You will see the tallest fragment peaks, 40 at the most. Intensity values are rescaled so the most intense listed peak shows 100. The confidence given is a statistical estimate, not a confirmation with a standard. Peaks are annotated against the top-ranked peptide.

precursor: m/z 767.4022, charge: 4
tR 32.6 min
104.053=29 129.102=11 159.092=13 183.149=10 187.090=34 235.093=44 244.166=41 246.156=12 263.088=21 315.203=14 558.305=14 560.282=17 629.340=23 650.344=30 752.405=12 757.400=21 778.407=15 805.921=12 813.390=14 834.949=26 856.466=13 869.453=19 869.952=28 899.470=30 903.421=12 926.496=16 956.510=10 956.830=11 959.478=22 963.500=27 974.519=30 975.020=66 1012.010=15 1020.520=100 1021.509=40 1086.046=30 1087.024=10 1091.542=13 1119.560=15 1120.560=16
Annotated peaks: y2 +AR at 246.156, y7 at 813.390, y15^2 at 869.453, y17^2 +PL at 974.519, b9 at 1119.560, b9^2 at 560.282, b16-NH3^2 at 956.510, W immonium at 159.092, y15^2 iso1 at 869.952, y17^2 iso1 at 975.020, b9 iso1 at 1120.560
Interpretation: AEWYREGKVPLQTLRTPIDYGFAEAR
Confidence: low, 60%
Lower-ranked matches: none of these (low, 40%)
Measured neutral mass: 3065.580 Da
Likely also present: MMNQELRPETLCVQAGWAPK/3 at m/z 768.04, with y2 at 244.166, b2 at 263.088, y3 at 315.203, y5 at 558.305, y6 at 629.340, y7 at 757.400, y8 at 856.466, b7 at 903.421, y9 at 959.478

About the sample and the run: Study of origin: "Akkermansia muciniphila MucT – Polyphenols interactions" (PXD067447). Species of origin: Akkermansia muciniphila ATCC BAA-835. Sample details: strain: MucT (ATCC BAA-835); material: cells; medium: basal medium; treatment: vehicle control; time: 21 h. Digest: trypsin. The measurements used Orbitrap Exploris 480 as the mass spectrometer and HCD for fragmentation.